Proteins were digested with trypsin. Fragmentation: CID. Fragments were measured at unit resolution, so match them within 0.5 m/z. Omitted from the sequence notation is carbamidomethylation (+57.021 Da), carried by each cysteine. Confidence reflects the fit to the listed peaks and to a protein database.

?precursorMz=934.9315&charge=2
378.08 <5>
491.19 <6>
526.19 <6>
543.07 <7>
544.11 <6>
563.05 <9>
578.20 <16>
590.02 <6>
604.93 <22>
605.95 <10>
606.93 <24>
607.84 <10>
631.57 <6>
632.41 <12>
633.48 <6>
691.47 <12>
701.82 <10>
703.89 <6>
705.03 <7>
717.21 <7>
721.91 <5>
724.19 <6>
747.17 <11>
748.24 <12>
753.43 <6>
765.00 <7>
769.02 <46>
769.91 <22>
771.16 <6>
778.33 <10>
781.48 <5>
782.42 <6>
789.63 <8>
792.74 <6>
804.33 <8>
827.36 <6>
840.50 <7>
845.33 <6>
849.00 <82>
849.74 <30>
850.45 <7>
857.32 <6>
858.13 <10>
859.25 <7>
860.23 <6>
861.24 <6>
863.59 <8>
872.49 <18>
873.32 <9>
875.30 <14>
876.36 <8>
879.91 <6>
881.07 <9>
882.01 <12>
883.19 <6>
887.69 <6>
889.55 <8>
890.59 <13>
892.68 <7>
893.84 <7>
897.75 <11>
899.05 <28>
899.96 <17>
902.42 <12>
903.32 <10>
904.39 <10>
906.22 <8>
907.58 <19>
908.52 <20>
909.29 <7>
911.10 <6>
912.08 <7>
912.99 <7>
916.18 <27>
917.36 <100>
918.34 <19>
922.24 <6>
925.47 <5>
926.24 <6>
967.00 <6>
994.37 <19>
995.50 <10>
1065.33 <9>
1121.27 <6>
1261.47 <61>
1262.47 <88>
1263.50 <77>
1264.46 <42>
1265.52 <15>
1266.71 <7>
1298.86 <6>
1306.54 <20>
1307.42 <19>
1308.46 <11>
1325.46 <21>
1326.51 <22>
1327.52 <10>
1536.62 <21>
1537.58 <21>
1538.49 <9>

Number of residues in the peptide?
Number of residues: 17.

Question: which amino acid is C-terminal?
Lysine, symbol K.

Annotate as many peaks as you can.
y3 +ACK (378.08), y4 +L (491.19), y5 +S (578.20), y6 +I (691.47), y7 +S (778.33), y8 +E (907.58), y9 +S (994.37), y10 +A (1065.33), y12 +PY (1325.46), y14 +PN (1536.62), y14++ (769.02), y15++ +C (849.00), b7 (804.33), b8 +A (875.30), b5-H2O (526.19), b8-H2O (857.32), b8-NH3 (858.13), b8-NH3 isotope (859.25), b8 isotope (876.36), y9 isotope (995.50), y12 isotope (1326.51), y14 isotope (1537.58)

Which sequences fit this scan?
TACPNPYASESISLACK, probability 0.99